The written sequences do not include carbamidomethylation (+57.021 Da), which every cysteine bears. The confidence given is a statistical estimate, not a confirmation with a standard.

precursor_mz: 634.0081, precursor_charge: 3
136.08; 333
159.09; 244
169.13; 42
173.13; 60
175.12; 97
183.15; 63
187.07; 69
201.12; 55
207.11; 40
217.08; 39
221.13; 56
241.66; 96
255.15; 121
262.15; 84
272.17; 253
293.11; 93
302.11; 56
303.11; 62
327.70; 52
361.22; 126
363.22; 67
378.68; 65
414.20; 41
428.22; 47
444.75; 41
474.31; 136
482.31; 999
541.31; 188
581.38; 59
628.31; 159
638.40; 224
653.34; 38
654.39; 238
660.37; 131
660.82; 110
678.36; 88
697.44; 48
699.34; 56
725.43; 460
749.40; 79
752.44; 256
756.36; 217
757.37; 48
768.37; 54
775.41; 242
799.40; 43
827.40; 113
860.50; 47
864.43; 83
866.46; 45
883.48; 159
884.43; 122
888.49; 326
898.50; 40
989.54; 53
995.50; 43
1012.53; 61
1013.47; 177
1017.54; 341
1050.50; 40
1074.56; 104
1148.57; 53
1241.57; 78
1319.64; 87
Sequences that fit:
1. RGDVILAYEMNGVPIPR | high
Chemical formula: C84H138N24O24S; Calculated mass: 1899.0037 Da; Precursor error: -0.6 ppm; Explained intensity: 62%; Protein: Sulfite oxidase (PSYICH_LOCUS5009, A0A9P0GAI2); Precursor neutral mass: 1899.002 Da
Fragment ions: 136.08 Imm-Y; 175.12 y1; 241.66 y4++; 255.15 y2-NH3; 262.15 b5-H2O++; 272.17 y2; 293.11 int. YE; 303.11 int. MNG; 327.70 b6++; 363.22 b7++; 428.22 b4; 444.75 b8++; 482.31 y4; 541.31 b5; 581.38 y5; 638.40 y6; 654.39 b6; 697.44 a7; 725.43 b7; 752.44 y7; 860.50 a8; 866.46 y8-NH3; 883.48 y8; 888.49 b8; 989.54 a9; 995.50 y9-NH3; 1012.53 y9; 1017.54 b9; 1148.57 b10; 1319.64 b12

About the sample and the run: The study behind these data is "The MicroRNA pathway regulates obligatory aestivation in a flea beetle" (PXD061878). In terms of species, the sample is from Psylliodes chrysocephalus. Sample details: material: whole body, adult females (pool of 4). Digested with trypsin. Acquisition details: instrument Q Exactive, fragmentation HCD.